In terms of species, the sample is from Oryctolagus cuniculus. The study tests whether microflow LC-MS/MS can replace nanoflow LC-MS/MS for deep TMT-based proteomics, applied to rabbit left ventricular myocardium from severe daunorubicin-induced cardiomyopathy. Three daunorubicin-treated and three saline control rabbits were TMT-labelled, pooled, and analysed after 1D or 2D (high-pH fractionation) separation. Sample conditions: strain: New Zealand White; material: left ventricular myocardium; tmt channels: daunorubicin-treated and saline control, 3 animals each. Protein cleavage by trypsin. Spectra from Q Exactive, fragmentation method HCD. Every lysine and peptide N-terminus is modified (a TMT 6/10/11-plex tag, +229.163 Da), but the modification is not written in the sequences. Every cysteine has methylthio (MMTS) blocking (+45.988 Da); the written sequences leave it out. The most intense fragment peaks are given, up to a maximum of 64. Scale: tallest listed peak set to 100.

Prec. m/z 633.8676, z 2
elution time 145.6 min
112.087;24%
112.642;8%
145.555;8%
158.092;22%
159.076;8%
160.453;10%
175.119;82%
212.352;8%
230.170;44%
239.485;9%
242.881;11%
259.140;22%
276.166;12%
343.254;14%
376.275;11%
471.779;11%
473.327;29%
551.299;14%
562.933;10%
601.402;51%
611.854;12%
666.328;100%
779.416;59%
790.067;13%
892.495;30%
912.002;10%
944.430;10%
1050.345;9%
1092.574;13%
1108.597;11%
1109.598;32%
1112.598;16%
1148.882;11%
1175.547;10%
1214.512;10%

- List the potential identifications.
  GTYDILVTR (99%)

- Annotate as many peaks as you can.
  112.087,immonium R-NH3
158.092,y1-NH3
175.119,y1
230.170,cleaved tag
259.140,y2-NH3
276.166,y2
551.299,b3
601.402,y5
666.328,b4
779.416,b5
892.495,b6